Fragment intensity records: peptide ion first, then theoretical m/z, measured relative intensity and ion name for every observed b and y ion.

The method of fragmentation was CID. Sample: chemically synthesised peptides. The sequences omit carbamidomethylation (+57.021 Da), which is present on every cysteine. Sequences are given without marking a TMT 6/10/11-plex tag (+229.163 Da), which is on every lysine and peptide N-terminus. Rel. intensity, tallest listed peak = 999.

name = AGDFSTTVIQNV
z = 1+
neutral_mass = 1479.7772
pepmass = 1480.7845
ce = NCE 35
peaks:
[473.256, 230] = b3
[620.324, 80] = b4
[707.356, 110] = b5
[808.404, 150] = b6
[909.452, 330] = b7
[1008.520, 809] = b8
[1121.604, 999] = b9
[1249.663, 639] = b10
[1363.706, 450] = b11

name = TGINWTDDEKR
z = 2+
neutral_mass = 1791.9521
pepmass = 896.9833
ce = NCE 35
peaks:
[331.218, 50] = b1
[388.239, 83] = b2
[501.323, 100] = b3
[532.377, 583] = y2
[615.366, 117] = b4
[646.825, 33] = y8++
[661.419, 849] = y3
[703.367, 17] = y9++
[731.878, 50] = y10++
[776.446, 916] = y4
[801.446, 133] = b5
[809.927, 233] = b10++
[891.473, 17] = y5
[902.493, 17] = b6
[992.521, 83] = y6
[1017.520, 999] = b7
[1132.547, 799] = b8
[1178.600, 100] = y7
[1261.590, 416] = b9
[1292.643, 150] = y8
[1405.727, 17] = y9
[1462.749, 117] = y10
[1618.848, 150] = b10

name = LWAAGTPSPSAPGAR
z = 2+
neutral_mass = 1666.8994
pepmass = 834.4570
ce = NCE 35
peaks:
[343.254, 676] = b1
[400.230, 261] = y4
[420.222, 31] = y9++
[470.746, 31] = y10++
[471.267, 108] = y5
[499.257, 15] = y11++
[529.334, 615] = b2
[558.299, 61] = y6
[570.294, 46] = y13++
[600.371, 768] = b3
[655.352, 261] = y7
[663.333, 31] = y14++
[671.408, 707] = b4
[728.429, 538] = b5
[742.384, 92] = y8
[839.437, 461] = y9
[926.530, 46] = b7
[940.485, 215] = y10
[997.506, 938] = y11
[1013.562, 230] = b8
[1068.543, 860] = y12
[1110.615, 15] = b9
[1139.580, 999] = y13
[1197.646, 108] = b10
[1268.684, 307] = b11
[1325.660, 968] = y14
[1493.795, 138] = b14